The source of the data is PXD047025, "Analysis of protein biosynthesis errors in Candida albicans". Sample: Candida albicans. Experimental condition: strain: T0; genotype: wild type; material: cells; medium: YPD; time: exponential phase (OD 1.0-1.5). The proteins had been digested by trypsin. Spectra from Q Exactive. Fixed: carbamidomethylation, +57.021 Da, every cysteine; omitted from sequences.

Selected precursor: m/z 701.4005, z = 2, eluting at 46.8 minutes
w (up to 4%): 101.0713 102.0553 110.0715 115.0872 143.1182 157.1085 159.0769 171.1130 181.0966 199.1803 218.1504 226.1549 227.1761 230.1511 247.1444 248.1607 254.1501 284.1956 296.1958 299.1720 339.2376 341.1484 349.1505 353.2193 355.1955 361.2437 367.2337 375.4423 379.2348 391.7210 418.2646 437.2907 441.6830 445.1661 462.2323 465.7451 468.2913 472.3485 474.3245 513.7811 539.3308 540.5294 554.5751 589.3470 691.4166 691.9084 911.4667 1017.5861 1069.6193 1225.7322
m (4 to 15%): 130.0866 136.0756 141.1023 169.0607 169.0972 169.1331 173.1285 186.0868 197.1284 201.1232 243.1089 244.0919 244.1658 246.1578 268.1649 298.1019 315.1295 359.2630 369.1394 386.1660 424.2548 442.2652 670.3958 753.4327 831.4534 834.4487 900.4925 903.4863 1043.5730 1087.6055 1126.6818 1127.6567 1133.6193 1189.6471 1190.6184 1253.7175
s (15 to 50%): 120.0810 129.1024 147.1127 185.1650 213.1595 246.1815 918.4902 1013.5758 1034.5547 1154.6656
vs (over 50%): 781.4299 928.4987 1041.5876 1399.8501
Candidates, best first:
1. LVASLSNQDILTK (prob. 0.99)
Theoretical neutral mass: 1400.7875 Da
Precursor mass error: -0.7 ppm
Bonds covered: 9 of 12
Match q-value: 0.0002
Taxon: Candida albicans
Neutral mass: 1400.786 Da
Peak identities:
Q immonium 101.07
y1-H2O 129.10
y1-NH3 130.09
y1 147.11
a2 185.17
b2 213.16
y2-H2O 230.15
y2 248.16
b3 284.20
b4-H2O 353.22
y3 361.24
y4 474.32
y5 589.35
y7 831.45
y8 918.49
y9-H2O 1013.58
y11 1189.65
Likely co-fragmented peptide: RPTLANQFLIVK, 2+, precursor 700.42. Ions: y2 246.18, y3 359.26, b4 468.29, y4 472.35, b5 539.33, b7 781.43, b8 928.50, b9 1041.59, b10 1154.67